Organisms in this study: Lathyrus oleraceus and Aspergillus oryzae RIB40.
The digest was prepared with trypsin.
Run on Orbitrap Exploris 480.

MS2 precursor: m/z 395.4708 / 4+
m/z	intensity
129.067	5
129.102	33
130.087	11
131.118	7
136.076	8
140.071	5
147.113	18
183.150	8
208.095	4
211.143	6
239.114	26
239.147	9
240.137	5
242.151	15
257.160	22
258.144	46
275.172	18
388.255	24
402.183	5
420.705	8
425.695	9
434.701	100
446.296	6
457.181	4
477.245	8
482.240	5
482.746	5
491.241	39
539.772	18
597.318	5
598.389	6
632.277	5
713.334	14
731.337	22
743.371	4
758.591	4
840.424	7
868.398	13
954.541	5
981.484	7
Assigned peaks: {"b7++": 434.701, "y2-NH3+": 258.144, "b8++": 491.241, "y1-H2O+": 129.102, "b2+": 239.114, "y3+": 388.255, "b6+": 731.337, "y2-H2O+": 257.160, "y2+": 275.172, "b9++": 539.772, "y1+": 147.113, "internal-IQ": 242.151, "b6-H2O+": 713.334, "b7+": 868.398, "y1-NH3+": 130.087, "b7-H2O++": 425.695, "imm Y": 136.076, "internal-LP-CO": 183.150, "b8+": 981.484, "internal-LP": 211.143, "y5+": 598.389, "b3+": 402.183, "b8-H2O++ isotope": 482.746, "b8-H2O++": 482.240, "b5+": 632.277}
Peptide matches: {"THYETVHLPLIQK": 0.99}
Modifications: none
Formula: C73H115N19O20
Calculated monoisotopic mass: 1577.8566 Da
Error: -1.6 ppm
Cleavages seen: 10 of 12
Protein: DNA, SC124 (AO090124000044, Q2U771)
Location: 11-23
Organism: Aspergillus oryzae
Precursor neutral mass: 1577.854 Da
Residues the ladder does not order: T1-H2, E4-T5